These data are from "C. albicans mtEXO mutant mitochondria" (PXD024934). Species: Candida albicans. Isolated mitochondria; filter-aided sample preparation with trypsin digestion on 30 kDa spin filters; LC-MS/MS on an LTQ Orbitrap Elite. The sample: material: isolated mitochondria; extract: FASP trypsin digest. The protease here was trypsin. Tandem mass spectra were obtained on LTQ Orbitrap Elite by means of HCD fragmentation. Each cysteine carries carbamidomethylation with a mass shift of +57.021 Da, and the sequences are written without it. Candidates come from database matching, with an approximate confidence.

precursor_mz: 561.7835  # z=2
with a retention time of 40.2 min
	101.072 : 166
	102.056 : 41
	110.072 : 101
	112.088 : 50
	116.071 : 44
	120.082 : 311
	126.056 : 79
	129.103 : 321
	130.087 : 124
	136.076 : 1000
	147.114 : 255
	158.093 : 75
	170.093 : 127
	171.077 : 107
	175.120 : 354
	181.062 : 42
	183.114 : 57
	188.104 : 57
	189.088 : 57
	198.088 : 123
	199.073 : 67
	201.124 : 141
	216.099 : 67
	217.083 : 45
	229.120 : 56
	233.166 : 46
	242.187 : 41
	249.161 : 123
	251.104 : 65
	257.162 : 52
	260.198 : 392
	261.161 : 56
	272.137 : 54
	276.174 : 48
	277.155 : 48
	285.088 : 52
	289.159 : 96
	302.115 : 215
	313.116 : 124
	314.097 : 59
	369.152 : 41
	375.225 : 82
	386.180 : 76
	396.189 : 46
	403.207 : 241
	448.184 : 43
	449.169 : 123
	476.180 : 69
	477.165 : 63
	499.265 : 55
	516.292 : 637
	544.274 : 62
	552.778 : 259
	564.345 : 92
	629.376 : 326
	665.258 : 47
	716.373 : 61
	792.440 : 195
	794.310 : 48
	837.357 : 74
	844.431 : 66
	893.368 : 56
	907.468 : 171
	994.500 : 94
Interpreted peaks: [(136.08, "immonium Y"), (516.29, "y4+"), (175.12, "y1+"), (629.38, "y5+"), (552.78, "precursor-H2O++"), (403.21, "y3+"), (792.44, "y6+"), (907.47, "y7+"), (101.07, "a1+"), (313.12, "b3-H2O+"), (249.16, "internal YI-CO"), (198.09, "b2-H2O+"), (994.50, "y8+"), (386.18, "y3-NH3+"), (158.09, "y1-NH3+"), (476.18, "b4-H2O+"), (199.07, "b2-NH3+"), (216.10, "b2+"), (477.17, "b4-NH3+"), (314.10, "b3-NH3+"), (188.10, "a2+"), (499.27, "y4-NH3+"), (272.14, "y2-NH3+"), (112.09, "immonium R-NH3"), (277.16, "internal YI")]
Proposed peptide: QSDYIINNR
Estimated confidence: confident
Modifications: none
Calculated monoisotopic mass: 1121.5465 Da
Organism: Candida albicans
Observed mass: 1121.552 Da